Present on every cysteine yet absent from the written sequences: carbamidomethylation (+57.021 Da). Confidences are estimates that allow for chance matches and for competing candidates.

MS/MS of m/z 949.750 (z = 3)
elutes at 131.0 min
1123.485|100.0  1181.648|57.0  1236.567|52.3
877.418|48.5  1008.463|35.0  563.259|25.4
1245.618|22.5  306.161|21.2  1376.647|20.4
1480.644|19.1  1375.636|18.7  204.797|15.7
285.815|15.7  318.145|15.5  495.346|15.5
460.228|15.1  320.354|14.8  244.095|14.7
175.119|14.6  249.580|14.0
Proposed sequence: EAQNTCAMLTTFNEIDMSNIQEMR
ID confidence: probable
Alternative assignments: none
Molecular formula: C115H187N33O43S4
Calculated mass: 2846.2343 Da
Bond coverage: 7 of 23
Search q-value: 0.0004
Protein's organism: Homo sapiens
Neutral mass: 2846.228 Da
Stretches of unproven order: E1-E14, S18-I20, Q21-E22
Peaks accounted for: 175.12 = y1; 306.16 = y2; 563.26 = y4; 877.42 = y7; 1008.46 = y8; 1123.49 = y9; 1236.57 = y10

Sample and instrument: Source organism: Homo sapiens. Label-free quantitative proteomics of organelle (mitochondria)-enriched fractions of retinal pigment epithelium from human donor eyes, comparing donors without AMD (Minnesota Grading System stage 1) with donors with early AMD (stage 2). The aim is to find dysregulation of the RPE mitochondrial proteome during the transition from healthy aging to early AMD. The sample: material: retinal pigment epithelium, organelle-enriched fraction; clinical group: early AMD (Minnesota Grading System stage 2). The peptides result from digestion with trypsin. Instrument of acquisition: Orbitrap Fusion Lumos.